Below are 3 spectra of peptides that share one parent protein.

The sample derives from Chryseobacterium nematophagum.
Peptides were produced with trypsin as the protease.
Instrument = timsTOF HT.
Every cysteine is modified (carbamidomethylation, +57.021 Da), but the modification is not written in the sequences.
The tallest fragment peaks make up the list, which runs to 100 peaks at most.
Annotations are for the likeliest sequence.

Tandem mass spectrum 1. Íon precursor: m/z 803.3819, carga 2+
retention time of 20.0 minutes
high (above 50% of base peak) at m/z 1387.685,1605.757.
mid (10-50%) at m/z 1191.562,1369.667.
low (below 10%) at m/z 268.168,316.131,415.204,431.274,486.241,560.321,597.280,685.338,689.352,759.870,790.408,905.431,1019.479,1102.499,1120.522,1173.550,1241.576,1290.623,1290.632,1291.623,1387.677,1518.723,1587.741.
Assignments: 268.168 -> internal PVA; 316.131 -> b(3); 415.204 -> b(4); 431.274 -> y(4); 486.241 -> b(5); 560.321 -> y(5); 685.338 -> y(13)-H2O^2; 689.352 -> y(6); 759.870 -> y(14)^2; 790.408 -> y(7); 905.431 -> y(8); 1019.479 -> y(9); 1102.499 -> y(10)-H2O; 1120.522 -> y(10); 1173.550 -> y(11)-H2O; 1191.562 -> y(11); 1290.632 -> y(12); 1369.667 -> y(13)-H2O; 1387.685 -> y(13); 1518.723 -> y(14); 1605.757 -> prec
Best match: SMPVATNDTEEGRAK
Match confidence: almost certain

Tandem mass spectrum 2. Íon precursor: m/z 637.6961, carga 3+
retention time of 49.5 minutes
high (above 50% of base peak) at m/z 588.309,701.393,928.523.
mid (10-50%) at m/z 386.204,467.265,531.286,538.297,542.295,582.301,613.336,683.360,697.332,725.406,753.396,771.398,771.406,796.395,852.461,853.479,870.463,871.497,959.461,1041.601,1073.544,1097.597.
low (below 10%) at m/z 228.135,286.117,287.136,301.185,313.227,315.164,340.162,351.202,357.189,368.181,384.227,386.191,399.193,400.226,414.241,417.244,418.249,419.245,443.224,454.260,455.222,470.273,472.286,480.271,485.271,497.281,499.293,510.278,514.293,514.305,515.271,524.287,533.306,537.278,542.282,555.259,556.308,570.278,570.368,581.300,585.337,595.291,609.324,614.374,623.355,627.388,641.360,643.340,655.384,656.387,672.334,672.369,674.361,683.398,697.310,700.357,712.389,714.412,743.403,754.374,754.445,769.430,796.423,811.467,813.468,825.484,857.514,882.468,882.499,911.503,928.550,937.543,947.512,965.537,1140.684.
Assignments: 228.135 -> internal AVG; 287.136 -> internal ASGA; 315.164 -> internal GVAS; 351.202 -> y(7)^2; 386.204 -> b(5); 417.244 -> y(4); 467.265 -> b(6)-H2O; 485.271 -> b(6); 531.286 -> y(5); 538.297 -> b(7)-H2O; 556.308 -> b(7); 588.309 -> y(6); 643.340 -> b(8); 672.369 -> a(9); 700.357 -> b(9); 701.393 -> y(7); 743.403 -> a(10); 753.396 -> b(10)-H2O; 771.398 -> b(10); 852.461 -> b(11)-H2O; 870.463 -> b(11); 871.497 -> y(9); 911.503 -> y(10)-NH3; 928.523 -> y(10); 965.537 -> b(12)-H2O; 1041.601 -> y(11); 1097.597 -> b(14); 1140.684 -> y(12)
Best match: GTAVGVASGAVIGGILGNNVGK
Match confidence: almost certain
Probable co-eluting peptide: SLLYVDYFPR [z=2] - 582.301 -> y(4); 697.332 -> y(5); 796.395 -> y(6); 959.461 -> y(7)

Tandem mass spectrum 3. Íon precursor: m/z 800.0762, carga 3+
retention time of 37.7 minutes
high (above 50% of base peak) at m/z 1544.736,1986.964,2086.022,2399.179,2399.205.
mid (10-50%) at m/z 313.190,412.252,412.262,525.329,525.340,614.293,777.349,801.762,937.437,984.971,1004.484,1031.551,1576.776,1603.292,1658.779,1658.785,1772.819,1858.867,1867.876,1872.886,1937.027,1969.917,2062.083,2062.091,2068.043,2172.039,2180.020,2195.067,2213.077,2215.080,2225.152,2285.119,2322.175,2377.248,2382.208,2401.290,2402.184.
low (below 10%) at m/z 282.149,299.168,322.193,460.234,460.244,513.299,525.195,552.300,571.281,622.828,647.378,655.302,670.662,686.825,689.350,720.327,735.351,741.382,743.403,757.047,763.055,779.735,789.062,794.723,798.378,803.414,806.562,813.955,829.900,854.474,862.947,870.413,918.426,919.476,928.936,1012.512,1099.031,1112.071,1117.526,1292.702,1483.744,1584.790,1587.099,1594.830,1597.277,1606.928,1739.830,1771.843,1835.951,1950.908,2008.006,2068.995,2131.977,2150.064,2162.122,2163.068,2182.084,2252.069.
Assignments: 313.190 -> b(3); 412.252 -> b(4); 525.340 -> b(5); 614.293 -> y(6); 655.302 -> internal PDTNIN; 777.349 -> y(7); 829.900 -> y(15)^2; 854.474 -> b(8); 928.936 -> y(17)-NH3^2; 937.437 -> y(17)^2; 984.971 -> y(18)-H2O^2; 1004.484 -> y(9); 1099.031 -> y(20)-NH3^2; 1117.526 -> b(21)-H2O^2; 1544.736 -> y(14); 1658.779 -> y(15); 1772.819 -> y(16); 1969.917 -> y(18)-NH3; 1986.964 -> y(18); 2068.043 -> y(19)-H2O; 2068.995 -> y(19)-NH3; 2086.022 -> y(19); 2195.067 -> b(20); 2252.069 -> b(21); 2285.119 -> y(21)
Best match: LAQVLTNNPDTNINIYGHTDGK
Match confidence: almost certain

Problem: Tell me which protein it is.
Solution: Glycine zipper 2TM domain-containing protein (D1631_14620, A0A3M7LBG9).

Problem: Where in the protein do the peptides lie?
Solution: GTAVGVASGAVIGGILGNNVGK (34-55), LAQVLTNNPDTNINIYGHTDGK (133-154), SMPVATNDTEEGRAK (193-207).

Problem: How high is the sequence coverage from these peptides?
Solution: The covered part amounts to 59 of 230 residues (26%).